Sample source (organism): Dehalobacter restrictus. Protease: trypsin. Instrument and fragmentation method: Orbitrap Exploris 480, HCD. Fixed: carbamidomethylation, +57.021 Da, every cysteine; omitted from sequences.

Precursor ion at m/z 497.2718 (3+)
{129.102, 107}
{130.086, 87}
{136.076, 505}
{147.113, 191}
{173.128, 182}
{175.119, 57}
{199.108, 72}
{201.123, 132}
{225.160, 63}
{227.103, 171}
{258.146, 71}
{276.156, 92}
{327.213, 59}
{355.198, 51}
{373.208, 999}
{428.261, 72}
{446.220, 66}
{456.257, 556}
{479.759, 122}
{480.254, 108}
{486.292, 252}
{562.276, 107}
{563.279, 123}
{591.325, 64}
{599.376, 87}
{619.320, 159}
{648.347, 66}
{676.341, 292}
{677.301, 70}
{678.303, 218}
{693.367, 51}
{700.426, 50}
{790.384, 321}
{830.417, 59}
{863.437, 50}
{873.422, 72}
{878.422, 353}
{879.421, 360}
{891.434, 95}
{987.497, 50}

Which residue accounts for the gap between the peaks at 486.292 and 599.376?
The spacing of 113.084 matches leucine or isoleucine (L/I), whose residue mass is 113.084.

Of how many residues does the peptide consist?
Peptide length = 13 residues.

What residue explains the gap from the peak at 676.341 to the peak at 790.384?
A residue mass of 114.043, that of asparagine (N), matches the observed gap of 114.043.

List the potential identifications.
{"RIGEYGNTLIPEK": 0.99}

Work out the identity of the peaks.
y1-H2O+ at 129.102; y1-NH3+ at 130.086; imm(Y) at 136.076; y1+ at 147.113; internal PE-CO at 199.108; internal PE at 227.103; y2-H2O+ at 258.146; y2+ at 276.156; b3+ at 327.213; y3-H2O+ at 355.198; y3+ at 373.208; a4+ at 428.261; b8++ at 446.220; b4+ at 456.257; y4+ at 486.292; a5+ at 591.325; y5+ at 599.376; b5+ at 619.320; a6+ at 648.347; b6+ at 676.341; y6+ at 700.426; b7+ at 790.384; a8+ at 863.437; b8-H2O+ at 873.422; b8+ at 891.434; b9-NH3+ at 987.497

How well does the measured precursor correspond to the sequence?
The error is 0.0 ppm, given a calculated m/z of 497.2718.

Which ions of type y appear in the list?
y1, y2, y3, y4, y5 and y6.

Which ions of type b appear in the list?
b3, b4, b5, b6, b7 and b8.

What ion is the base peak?
Ion: y3+. m/z: 373.208. Corresponds to the last 3 residues (PEK), charge 1+.